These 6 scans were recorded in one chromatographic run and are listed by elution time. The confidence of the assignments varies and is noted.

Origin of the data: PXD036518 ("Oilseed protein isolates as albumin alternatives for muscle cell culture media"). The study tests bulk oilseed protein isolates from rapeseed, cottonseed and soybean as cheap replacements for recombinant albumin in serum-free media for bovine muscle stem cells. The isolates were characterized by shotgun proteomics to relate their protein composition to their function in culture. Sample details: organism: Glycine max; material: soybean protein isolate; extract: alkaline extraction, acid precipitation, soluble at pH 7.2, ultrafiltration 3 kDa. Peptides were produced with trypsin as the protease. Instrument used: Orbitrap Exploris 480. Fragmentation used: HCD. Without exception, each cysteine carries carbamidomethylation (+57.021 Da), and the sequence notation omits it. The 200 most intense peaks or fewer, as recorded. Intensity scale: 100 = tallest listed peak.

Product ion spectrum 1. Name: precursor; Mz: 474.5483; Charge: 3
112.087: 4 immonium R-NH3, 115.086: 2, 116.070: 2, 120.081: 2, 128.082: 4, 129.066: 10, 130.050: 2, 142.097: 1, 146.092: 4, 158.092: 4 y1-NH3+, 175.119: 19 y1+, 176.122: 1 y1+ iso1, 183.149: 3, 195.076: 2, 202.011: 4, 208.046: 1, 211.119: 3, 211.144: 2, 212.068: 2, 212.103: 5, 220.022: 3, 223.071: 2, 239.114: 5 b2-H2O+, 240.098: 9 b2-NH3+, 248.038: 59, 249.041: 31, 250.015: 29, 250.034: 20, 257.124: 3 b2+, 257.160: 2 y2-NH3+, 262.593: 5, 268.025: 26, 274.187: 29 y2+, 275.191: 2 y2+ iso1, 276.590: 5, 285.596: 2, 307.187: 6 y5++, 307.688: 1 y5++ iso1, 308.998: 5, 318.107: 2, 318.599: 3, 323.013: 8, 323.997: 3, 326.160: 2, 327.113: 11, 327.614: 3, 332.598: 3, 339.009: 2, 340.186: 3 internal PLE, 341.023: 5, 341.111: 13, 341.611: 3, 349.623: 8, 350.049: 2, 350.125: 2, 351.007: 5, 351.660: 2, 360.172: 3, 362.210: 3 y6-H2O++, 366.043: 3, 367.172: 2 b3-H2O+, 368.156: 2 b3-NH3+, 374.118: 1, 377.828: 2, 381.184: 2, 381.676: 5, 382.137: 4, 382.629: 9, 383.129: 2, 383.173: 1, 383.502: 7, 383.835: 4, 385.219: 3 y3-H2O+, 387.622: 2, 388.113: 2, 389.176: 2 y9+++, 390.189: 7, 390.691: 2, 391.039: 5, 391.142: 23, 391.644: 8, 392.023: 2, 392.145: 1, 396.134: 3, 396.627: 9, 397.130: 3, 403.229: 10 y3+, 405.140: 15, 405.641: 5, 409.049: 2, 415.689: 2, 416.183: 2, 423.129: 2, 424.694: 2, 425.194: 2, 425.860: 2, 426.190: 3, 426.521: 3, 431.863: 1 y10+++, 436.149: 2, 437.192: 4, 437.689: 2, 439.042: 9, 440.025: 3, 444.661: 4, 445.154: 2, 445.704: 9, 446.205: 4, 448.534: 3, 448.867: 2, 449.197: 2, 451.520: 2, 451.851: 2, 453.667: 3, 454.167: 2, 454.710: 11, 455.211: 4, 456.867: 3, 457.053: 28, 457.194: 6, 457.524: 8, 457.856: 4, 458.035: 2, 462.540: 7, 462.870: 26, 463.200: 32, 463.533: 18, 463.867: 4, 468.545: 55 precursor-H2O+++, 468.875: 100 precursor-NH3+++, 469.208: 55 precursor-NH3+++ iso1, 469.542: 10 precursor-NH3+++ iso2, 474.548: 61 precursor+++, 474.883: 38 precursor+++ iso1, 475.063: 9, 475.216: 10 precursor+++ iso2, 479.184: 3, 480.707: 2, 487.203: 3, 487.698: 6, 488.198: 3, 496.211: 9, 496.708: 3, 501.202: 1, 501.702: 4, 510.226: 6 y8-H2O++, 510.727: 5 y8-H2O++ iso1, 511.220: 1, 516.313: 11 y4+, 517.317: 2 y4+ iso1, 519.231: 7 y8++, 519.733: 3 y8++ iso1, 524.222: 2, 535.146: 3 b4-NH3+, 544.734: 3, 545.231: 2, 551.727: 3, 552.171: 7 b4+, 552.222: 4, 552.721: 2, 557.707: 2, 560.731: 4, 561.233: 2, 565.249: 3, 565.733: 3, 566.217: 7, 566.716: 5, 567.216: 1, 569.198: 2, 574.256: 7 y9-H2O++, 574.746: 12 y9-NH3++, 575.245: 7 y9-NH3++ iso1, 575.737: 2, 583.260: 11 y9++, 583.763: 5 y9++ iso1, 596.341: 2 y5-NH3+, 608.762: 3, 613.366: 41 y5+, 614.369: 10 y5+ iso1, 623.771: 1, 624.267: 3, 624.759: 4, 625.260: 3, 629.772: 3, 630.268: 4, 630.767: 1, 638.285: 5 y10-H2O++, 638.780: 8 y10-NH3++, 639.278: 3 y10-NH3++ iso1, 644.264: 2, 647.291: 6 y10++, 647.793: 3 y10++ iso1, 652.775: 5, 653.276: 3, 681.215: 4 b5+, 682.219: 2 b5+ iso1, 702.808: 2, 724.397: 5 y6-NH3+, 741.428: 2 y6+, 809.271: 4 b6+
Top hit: QQQEEQPLEVR plus a calcium ion in place of two protons (+37.947 Da), site not determined
Conf.: 0.90

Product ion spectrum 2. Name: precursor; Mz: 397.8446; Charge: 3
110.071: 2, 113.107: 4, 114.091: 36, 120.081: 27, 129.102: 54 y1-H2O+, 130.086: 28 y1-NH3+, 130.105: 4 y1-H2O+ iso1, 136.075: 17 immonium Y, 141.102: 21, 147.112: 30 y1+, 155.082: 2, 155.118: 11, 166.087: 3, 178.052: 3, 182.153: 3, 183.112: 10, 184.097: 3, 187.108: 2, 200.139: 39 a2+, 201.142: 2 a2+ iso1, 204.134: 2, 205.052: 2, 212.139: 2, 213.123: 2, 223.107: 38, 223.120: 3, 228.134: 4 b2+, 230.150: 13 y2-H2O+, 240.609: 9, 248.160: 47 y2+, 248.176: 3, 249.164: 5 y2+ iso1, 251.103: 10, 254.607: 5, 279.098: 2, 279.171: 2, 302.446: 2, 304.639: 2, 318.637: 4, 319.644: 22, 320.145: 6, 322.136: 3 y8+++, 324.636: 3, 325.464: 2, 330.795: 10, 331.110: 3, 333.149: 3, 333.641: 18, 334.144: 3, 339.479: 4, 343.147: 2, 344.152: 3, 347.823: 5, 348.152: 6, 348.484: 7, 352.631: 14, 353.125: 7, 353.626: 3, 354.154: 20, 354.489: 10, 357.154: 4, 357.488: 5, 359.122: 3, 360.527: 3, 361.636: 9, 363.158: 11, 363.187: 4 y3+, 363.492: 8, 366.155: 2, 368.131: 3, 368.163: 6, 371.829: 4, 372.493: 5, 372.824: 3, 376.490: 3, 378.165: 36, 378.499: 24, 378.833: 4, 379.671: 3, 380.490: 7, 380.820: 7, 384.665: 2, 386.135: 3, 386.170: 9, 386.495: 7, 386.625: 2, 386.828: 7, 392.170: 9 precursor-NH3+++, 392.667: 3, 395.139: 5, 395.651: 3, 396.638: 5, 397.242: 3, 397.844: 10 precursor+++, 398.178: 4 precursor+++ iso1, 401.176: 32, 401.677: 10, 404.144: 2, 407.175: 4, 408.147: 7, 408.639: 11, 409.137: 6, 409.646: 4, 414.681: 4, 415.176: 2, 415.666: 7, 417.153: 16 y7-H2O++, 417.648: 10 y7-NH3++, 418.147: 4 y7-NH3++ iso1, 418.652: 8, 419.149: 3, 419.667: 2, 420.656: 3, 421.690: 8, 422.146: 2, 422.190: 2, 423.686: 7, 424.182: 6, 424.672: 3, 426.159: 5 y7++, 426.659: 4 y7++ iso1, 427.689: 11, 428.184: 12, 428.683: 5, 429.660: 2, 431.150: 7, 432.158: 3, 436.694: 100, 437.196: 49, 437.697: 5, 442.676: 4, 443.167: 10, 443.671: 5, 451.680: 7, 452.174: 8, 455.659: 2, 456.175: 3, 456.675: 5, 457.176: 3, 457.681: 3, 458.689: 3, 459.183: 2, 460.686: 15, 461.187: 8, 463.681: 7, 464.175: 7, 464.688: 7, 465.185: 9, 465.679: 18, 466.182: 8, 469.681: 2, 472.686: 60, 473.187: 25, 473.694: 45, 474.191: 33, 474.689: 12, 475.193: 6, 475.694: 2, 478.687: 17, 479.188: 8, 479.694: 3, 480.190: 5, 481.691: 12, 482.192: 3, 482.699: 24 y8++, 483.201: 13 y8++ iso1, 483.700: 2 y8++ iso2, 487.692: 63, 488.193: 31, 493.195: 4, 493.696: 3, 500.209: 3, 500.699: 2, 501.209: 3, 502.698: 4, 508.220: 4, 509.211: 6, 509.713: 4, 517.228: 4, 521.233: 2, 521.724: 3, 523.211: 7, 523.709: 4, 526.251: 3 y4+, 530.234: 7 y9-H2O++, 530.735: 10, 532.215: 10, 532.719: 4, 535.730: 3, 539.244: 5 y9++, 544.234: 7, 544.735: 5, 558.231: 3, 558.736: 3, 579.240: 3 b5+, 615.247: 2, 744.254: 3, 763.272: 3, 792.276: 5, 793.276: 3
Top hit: NILEASYDTK and a calcium ion in place of two protons (+37.947 Da), position not fixed by the fragments
Conf.: 0.90

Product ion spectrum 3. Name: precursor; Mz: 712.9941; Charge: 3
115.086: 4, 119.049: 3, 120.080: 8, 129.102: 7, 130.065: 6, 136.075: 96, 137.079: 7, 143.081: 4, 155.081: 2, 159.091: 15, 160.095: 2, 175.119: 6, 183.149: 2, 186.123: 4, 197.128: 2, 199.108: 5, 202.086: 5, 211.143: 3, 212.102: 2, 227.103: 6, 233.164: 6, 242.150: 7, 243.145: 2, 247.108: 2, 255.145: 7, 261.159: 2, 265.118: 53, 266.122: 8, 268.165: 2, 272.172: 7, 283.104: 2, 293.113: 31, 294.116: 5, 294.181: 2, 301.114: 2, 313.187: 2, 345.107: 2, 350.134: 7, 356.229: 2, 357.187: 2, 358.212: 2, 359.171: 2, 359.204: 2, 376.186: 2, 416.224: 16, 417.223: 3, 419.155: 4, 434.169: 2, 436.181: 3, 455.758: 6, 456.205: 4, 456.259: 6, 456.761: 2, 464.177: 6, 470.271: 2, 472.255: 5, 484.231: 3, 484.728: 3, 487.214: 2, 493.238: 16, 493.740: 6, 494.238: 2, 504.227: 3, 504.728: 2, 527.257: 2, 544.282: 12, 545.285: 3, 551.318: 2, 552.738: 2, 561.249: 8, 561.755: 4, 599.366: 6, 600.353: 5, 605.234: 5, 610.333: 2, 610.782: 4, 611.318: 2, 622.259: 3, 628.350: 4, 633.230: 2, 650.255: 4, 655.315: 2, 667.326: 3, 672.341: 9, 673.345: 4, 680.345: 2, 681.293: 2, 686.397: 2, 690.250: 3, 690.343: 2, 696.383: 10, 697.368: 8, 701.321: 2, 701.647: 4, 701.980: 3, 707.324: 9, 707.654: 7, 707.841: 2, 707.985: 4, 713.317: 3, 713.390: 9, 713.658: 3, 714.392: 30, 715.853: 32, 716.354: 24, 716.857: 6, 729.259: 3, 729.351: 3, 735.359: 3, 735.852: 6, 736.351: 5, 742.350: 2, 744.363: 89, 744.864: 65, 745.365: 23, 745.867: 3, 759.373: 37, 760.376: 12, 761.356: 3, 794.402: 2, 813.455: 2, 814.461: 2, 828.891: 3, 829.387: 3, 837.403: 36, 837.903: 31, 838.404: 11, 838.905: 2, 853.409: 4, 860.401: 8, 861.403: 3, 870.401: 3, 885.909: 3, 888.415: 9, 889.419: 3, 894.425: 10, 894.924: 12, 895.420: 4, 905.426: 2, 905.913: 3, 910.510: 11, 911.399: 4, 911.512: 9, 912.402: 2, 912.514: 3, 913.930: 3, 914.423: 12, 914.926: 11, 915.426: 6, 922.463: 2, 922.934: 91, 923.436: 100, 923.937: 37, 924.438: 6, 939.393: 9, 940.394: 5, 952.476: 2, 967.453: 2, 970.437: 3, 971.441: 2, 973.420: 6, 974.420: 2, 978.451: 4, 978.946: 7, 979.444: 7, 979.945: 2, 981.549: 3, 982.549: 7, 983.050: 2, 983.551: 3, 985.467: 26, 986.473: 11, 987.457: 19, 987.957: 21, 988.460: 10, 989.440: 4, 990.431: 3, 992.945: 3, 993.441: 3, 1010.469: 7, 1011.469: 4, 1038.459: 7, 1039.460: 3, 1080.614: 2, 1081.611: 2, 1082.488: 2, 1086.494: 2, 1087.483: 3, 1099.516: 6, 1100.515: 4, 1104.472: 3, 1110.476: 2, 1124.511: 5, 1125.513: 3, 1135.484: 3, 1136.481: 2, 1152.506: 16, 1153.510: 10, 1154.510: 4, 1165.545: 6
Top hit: no peptide assigned

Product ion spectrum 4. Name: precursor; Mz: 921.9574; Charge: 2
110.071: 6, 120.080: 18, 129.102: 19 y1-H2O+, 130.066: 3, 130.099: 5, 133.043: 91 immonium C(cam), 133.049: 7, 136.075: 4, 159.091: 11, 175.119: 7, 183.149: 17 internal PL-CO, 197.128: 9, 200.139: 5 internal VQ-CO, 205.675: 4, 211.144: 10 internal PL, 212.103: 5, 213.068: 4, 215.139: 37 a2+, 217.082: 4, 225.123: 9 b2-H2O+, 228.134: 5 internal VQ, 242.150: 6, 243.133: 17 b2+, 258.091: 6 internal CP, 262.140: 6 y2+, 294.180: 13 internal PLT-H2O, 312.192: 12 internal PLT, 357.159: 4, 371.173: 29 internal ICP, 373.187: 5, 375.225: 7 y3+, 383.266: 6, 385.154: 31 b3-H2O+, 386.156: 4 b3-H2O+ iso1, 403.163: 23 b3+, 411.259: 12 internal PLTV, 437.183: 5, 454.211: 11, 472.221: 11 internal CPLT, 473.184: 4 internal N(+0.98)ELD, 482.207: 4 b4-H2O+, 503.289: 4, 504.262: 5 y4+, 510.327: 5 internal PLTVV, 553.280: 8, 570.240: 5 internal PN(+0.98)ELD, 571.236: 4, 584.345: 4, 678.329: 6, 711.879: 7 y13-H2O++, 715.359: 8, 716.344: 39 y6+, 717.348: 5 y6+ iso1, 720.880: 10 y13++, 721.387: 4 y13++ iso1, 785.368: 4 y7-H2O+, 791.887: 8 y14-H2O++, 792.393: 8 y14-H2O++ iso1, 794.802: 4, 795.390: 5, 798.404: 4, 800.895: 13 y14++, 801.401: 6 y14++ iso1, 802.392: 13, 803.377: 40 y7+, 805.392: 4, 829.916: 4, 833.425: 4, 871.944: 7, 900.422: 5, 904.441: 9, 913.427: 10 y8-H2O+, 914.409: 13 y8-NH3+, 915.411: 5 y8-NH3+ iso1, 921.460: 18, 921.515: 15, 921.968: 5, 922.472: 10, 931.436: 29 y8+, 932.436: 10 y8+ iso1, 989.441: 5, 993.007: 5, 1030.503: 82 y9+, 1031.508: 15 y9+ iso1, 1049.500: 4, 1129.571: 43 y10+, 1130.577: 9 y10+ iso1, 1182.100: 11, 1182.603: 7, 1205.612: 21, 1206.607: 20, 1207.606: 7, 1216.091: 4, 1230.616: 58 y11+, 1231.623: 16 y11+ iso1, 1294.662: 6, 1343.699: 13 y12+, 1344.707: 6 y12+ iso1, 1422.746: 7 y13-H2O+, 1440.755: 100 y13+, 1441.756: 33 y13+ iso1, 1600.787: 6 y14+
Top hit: EICPLTVVQSPN(+0.98)ELDK
Conf.: 0.98

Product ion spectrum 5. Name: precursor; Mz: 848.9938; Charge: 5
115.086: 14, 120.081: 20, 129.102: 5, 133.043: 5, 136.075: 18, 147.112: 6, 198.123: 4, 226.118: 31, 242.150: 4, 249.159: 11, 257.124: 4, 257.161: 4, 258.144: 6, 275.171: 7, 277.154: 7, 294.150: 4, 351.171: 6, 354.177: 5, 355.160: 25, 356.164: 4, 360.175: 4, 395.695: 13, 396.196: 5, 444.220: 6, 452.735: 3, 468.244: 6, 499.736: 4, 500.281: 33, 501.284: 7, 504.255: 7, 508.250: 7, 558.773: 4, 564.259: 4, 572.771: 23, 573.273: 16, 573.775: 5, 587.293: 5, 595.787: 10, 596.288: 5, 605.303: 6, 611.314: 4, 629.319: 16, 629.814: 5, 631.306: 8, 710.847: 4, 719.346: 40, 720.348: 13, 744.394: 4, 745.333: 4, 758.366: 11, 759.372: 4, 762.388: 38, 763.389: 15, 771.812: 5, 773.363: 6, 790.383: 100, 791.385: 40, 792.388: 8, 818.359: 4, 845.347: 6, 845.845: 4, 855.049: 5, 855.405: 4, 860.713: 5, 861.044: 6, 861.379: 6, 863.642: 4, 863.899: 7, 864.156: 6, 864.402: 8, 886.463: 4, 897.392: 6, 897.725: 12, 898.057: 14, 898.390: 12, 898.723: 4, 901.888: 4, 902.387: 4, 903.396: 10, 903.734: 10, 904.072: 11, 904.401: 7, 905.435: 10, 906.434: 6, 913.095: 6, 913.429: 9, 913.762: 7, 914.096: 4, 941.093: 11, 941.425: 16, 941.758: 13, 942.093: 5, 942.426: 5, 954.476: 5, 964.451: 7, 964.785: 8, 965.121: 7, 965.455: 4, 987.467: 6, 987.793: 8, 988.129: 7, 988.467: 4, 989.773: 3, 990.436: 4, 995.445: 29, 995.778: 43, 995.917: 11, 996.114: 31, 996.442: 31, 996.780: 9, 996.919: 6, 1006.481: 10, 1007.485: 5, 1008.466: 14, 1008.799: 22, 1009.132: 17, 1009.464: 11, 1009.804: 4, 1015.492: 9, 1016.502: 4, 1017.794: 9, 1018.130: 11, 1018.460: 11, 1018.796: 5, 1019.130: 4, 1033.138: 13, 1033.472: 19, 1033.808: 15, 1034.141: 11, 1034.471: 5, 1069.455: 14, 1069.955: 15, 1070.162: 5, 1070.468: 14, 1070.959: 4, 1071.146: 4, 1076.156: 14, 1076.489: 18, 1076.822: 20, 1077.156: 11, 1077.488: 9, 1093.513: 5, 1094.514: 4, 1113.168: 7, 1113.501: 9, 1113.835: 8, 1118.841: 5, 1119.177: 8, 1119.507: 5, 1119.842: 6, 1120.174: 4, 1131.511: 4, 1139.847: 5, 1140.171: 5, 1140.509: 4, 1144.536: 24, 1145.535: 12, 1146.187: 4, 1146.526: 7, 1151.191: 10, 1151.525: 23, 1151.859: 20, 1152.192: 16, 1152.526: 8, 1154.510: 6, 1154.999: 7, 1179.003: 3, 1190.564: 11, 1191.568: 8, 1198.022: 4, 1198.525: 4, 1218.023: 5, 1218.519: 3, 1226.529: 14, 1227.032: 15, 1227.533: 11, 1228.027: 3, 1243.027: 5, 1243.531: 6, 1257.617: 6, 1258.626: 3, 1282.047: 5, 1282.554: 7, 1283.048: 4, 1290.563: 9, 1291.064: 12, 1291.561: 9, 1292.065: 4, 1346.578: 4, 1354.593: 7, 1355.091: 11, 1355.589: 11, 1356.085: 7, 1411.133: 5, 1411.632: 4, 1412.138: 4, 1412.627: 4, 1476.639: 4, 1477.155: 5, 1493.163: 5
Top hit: unassigned

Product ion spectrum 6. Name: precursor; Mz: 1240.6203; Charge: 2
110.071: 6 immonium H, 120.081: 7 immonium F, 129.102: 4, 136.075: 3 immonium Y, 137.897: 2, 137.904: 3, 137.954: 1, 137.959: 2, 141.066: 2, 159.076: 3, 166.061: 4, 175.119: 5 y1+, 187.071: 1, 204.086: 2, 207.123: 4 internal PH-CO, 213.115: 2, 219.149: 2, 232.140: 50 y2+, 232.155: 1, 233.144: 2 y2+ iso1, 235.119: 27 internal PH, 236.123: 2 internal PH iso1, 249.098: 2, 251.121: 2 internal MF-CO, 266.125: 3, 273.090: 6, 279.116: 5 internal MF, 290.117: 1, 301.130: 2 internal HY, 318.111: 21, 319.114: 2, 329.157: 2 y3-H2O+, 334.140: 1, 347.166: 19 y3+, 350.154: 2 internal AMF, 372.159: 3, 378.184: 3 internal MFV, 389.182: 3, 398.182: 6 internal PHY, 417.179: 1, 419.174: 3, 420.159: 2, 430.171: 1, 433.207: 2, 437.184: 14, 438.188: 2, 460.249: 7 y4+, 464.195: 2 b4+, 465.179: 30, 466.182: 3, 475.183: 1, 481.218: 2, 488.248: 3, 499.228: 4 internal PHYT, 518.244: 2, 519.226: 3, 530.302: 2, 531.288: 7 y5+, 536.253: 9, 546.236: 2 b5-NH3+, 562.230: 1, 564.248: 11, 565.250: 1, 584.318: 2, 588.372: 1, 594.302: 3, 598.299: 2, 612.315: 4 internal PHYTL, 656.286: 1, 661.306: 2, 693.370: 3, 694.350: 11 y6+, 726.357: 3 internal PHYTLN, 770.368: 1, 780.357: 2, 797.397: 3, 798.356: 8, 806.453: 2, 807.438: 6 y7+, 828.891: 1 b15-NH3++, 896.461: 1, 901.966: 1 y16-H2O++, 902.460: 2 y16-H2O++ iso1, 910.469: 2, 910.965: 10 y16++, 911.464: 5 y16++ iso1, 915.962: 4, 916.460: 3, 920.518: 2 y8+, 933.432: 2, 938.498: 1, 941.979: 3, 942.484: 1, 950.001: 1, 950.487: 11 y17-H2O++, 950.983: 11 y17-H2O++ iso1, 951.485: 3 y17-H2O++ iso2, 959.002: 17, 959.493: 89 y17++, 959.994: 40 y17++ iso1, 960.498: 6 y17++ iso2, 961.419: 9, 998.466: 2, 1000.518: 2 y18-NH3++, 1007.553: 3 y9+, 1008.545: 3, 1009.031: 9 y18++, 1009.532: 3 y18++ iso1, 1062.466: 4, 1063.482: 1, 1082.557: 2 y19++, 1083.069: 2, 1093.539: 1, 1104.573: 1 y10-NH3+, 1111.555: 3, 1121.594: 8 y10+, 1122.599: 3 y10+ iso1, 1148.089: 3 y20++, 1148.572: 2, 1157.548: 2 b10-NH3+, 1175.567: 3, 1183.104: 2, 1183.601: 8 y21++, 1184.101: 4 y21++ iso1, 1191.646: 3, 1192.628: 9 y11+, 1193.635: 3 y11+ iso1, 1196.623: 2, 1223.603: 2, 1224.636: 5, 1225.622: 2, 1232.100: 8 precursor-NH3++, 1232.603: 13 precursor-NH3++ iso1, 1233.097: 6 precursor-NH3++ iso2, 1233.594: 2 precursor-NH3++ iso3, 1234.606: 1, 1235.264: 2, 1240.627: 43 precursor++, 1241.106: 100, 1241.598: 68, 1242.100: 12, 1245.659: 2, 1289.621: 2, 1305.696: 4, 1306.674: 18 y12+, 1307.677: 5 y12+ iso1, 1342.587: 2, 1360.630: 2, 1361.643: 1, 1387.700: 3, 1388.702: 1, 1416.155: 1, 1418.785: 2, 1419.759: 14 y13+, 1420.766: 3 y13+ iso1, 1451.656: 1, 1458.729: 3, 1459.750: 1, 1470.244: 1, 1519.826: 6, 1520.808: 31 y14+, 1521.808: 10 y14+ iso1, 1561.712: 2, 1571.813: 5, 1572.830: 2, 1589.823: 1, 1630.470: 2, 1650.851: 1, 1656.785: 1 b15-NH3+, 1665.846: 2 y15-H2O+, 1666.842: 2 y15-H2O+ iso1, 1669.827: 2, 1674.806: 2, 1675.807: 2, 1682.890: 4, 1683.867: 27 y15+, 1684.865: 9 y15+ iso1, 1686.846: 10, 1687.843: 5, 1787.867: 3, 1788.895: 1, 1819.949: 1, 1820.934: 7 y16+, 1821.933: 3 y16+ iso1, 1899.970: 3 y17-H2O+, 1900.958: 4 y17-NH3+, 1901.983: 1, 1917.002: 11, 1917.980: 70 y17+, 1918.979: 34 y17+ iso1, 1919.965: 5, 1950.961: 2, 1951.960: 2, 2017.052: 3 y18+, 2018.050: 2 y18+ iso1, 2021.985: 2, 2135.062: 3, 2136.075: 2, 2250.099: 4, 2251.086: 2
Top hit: NAMFVPHYTLNANSIIYALN(+0.98)GR
Conf.: 0.99